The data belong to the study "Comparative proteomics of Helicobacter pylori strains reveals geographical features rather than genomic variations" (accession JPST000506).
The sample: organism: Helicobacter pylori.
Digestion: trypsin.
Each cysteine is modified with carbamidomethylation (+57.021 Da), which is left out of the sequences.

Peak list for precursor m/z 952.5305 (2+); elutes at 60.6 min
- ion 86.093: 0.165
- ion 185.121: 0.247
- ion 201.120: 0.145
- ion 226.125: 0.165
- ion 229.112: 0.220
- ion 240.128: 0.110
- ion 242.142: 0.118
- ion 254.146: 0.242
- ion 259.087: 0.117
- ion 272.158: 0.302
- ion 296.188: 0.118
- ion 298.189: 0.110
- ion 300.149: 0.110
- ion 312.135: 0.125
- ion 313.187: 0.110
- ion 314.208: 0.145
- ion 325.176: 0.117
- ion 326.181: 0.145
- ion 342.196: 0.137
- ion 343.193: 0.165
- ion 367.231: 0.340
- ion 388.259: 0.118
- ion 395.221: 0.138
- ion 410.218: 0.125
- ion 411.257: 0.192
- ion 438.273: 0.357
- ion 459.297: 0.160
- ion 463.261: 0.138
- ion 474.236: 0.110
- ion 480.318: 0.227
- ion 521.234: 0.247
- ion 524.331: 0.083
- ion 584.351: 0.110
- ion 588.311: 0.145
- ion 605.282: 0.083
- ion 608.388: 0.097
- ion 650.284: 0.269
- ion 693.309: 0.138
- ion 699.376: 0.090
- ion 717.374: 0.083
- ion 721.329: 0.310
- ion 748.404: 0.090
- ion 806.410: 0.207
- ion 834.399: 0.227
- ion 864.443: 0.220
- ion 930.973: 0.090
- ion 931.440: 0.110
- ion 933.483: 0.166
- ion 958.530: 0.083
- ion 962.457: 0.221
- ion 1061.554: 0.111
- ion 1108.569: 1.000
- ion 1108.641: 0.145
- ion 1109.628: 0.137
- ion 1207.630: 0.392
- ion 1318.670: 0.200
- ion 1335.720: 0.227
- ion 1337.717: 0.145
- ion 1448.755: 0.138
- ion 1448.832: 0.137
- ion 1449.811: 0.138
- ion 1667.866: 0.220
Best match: ALASLIQVPFFEEALQK
Match confidence: 99%
Also possible: nothing close
PTMs: none
Formula: C90H142N20O25
Theoretical neutral mass: 1903.0455 Da
Matched intensity: 36%
Bond coverage: 9 of 16
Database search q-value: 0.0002
From protein: Ribosomal RNA small subunit methyltransferase A (rsmA, A0ABD7CDS3)
Organism: Helicobacter pylori
Measured neutral mass: 1903.046 Da
Stretches of unproven order: A1-S4, P9-F10, L15-K17
Ion assignments: 272.158 is LAS internal, 313.187 is ALQ internal, 314.208 is SLI internal, 343.193 is b4, 388.259 is y3, 438.273 is b5-H2O, 459.297 is y4, 521.234 is PFFE internal, 699.376 is y6-H2O, 717.374 is y6, 864.443 is y7, 1108.569 is y9, 1207.630 is y10, 1318.670 is y11-NH3, 1335.720 is y11, 1448.755 is y12